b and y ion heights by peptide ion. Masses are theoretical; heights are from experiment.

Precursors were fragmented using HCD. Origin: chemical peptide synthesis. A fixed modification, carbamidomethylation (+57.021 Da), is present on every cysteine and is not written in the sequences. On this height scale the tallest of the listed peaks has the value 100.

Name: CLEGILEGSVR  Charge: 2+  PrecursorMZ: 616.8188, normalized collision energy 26
175.119; I=8.3 (y1)
274.122; I=51.8 (b2)
274.187; I=1.2 (y2)
403.165; I=31.7 (b3)
418.241; I=22.1 (y4)
460.186; I=18.4 (b4)
547.283; I=27.7 (y5)
573.270; I=12.2 (b5)
660.367; I=78.4 (y6)
686.354; I=4.0 (b6)
773.452; I=13.0 (y7)
815.397; I=1.3 (b7)
830.473; I=73.1 (y8)
959.516; I=100.0 (y9)
1072.600; I=6.5 (y10)

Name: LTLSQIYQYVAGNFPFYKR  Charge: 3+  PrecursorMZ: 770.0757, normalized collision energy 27
175.119; I=30.4 (y1)
215.139; I=100.0 (b2)
303.214; I=9.4 (y2)
328.223; I=4.2 (b3)
355.703; I=8.9 (y5^2)
415.255; I=11.5 (b4)
429.237; I=3.1 (y6^2)
466.277; I=9.3 (y3)
514.769; I=6.0 (y8^2)
543.314; I=13.2 (b5)
550.288; I=10.3 (y9^2)
599.822; I=3.7 (y10^2)
613.346; I=4.8 (y4)
656.398; I=6.7 (b6)
681.354; I=12.9 (y11^2)
710.398; I=47.8 (y5)
745.383; I=6.5 (y12^2)
826.915; I=19.5 (y13^2)
857.467; I=14.0 (y6)
883.457; I=13.9 (y14^2)
947.520; I=10.0 (b8)
971.510; I=8.5 (y7)
991.002; I=6.7 (y16^2)
1028.531; I=29.0 (y8)
1047.544; I=5.4 (y17^2)
1099.568; I=85.4 (y9)
1110.583; I=2.5 (b9)
1198.637; I=12.9 (y10)
1361.700; I=7.9 (y11)
1489.759; I=3.8 (y12)

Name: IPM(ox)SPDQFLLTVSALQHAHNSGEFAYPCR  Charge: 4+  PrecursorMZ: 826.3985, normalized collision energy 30
175.119; I=17.4 (y1)
211.144; I=11.2 (b2)
432.202; I=43.0 (y3)
595.266; I=8.9 (y4)
785.350; I=44.6 (b7)
929.426; I=30.4 (y16^2)
932.418; I=70.9 (b8)
953.461; I=9.3 (y25^3)
972.942; I=100.0 (y17^2)
983.509; I=11.9 (b18^2)
1022.476; I=35.5 (y18^2)
1045.502; I=40.7 (b9)
1073.000; I=55.5 (y19^2)
1086.467; I=13.9 (y9)
1129.542; I=16.0 (y20^2)
1337.569; I=12.1 (y11)
1408.606; I=12.3 (y12)

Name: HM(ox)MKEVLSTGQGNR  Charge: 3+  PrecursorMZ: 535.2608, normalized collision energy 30
175.119; I=5.1 (y1)
285.102; I=8.7 (b2)
316.659; I=3.4 (y6^2)
337.143; I=8.0 (b5^2)
346.183; I=10.8 (y3)
386.678; I=17.1 (b6^2)
416.142; I=2.7 (b3)
416.717; I=1.6 (y8^2)
443.220; I=14.0 (b7^2)
474.242; I=11.9 (y4)
486.736; I=4.0 (b8^2)
531.263; I=56.7 (y5)
544.237; I=5.8 (b4)
594.820; I=1.0 (y11^2)
632.311; I=45.0 (y6)
660.340; I=6.2 (y12^2)
673.280; I=5.3 (b5)
719.343; I=100.0 (y7)
733.858; I=9.6 (y13^2)
772.348; I=12.3 (b6)
832.427; I=26.9 (y8)
885.432; I=3.8 (b7)
931.496; I=4.3 (y9)
972.464; I=1.2 (b8)
1060.538; I=1.1 (y10)

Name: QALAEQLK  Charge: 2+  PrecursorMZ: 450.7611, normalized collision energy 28
147.113; I=42.7 (y1)
200.103; I=25.5 (b2)
260.197; I=13.9 (y2)
294.671; I=5.2 (y5^2)
313.187; I=6.0 (b3)
351.213; I=14.6 (y6^2)
384.224; I=5.1 (b4)
388.255; I=6.5 (y3)
517.298; I=42.7 (y4)
588.335; I=100.0 (y5)
701.419; I=60.1 (y6)
772.456; I=5.5 (y7)

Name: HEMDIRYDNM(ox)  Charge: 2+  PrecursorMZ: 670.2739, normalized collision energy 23
166.053; I=7.8 (y1)
267.109; I=83.1 (b2)
280.096; I=15.3 (y2)
395.123; I=2.0 (y3)
398.149; I=9.9 (b3)
513.176; I=43.3 (b4)
530.729; I=13.3 (b8^2)
558.186; I=4.6 (y4)
587.751; I=15.3 (b9^2)
601.744; I=4.4 (y9^2)
626.260; I=8.3 (b5)
714.288; I=11.5 (y5)
782.361; I=4.7 (b6)
827.372; I=46.6 (y6)
942.399; I=17.9 (y7)
945.425; I=3.0 (b7)
1060.452; I=16.0 (b8)
1073.439; I=100.0 (y8)
1174.495; I=6.4 (b9)
1202.482; I=55.7 (y9)

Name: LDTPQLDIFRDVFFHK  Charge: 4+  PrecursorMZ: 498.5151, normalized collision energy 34
147.113; I=28.2 (y1)
229.118; I=62.1 (b2)
284.172; I=42.3 (y2)
330.166; I=23.6 (b3)
431.240; I=18.6 (y3)
548.290; I=43.8 (y8^2)
554.631; I=44.9 (y13^3)
555.277; I=31.2 (b5)
578.309; I=10.4 (y4)
588.314; I=2.5 (y14^3)
604.832; I=59.5 (y9^2)
662.346; I=100.0 (y10^2)
677.377; I=5.7 (y5)
718.888; I=73.7 (y11^2)
782.917; I=25.1 (y12^2)
831.444; I=31.9 (y13^2)

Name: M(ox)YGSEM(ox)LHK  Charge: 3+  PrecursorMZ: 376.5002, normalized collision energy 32
142.589; I=5.3 (y2^2)
147.113; I=75.0 (y1)
199.132; I=4.2 (y3^2)
272.649; I=10.1 (y4^2)
284.172; I=100.0 (y2)
311.106; I=10.3 (b2)
337.171; I=5.5 (y5^2)
368.127; I=3.4 (b3)
380.687; I=34.1 (y6^2)
397.256; I=42.0 (y3)
409.197; I=19.5 (y7^2)
455.159; I=4.1 (b4)
544.291; I=27.1 (y4)
673.334; I=14.0 (y5)
760.366; I=7.5 (y6)
817.387; I=15.8 (y7)

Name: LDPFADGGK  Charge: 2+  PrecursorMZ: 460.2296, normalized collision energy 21
229.118; I=18.0 (b2)
261.156; I=2.0 (y3)
326.171; I=0.2 (b3)
346.174; I=100.0 (y7^2)
376.183; I=0.6 (y4)
403.688; I=3.3 (y8^2)
447.220; I=2.4 (y5)
594.288; I=3.0 (y6)
691.341; I=36.1 (y7)
806.368; I=3.0 (y8)